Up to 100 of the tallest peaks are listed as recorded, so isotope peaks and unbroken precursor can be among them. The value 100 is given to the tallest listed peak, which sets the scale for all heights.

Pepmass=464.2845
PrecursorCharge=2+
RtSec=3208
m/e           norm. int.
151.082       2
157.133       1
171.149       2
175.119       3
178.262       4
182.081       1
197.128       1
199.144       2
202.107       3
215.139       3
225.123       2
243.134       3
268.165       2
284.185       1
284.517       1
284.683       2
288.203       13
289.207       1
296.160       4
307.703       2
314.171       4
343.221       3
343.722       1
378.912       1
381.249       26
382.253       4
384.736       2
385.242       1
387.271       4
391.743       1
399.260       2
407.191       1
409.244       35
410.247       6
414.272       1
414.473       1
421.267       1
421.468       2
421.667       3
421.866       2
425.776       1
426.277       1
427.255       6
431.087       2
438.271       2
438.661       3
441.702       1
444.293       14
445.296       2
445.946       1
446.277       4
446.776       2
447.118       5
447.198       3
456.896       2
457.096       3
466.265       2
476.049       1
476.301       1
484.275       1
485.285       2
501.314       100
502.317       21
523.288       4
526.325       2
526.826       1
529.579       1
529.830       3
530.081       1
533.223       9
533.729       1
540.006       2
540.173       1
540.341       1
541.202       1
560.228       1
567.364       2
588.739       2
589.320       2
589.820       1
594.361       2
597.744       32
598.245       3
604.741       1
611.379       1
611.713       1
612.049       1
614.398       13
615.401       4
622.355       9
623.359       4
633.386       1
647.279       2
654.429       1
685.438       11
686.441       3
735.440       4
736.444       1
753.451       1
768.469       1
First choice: ELAIGGVLR (prob. 0.99)
Mods: none
Elemental formula: C41H74N12O12
Explained intensity: 61%
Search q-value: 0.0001
Taxon: Homo sapiens
Order not shown by the fragments: E1-L2
Fragment matches:
175.119 → y1
215.139 → a2
225.123 → b2-H2O
243.134 → b2
288.203 → y2
289.207 → y2 13C
296.160 → b3-H2O
307.703 → y6++
314.171 → b3
343.221 → y7++
343.722 → y7++ 13C
387.271 → y3
399.260 → a4
409.244 → b4-H2O
410.247 → b4-H2O 13C
427.255 → b4
444.293 → y4
445.296 → y4 13C
466.265 → b5-H2O
484.275 → b5
501.314 → y5
502.317 → y5 13C
523.288 → b6-H2O
614.398 → y6
615.401 → y6 13C
622.355 → b7-H2O
623.359 → b7-H2O 13C
685.438 → y7
686.441 → y7 13C
735.440 → b8-H2O
736.444 → b8-H2O 13C
753.451 → b8

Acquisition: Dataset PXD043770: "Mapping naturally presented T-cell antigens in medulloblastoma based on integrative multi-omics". The origin of the sample is Homo sapiens. These are peptides measured without any protease digest. The spectra come from Orbitrap Fusion Lumos, and fragmentation was by CID.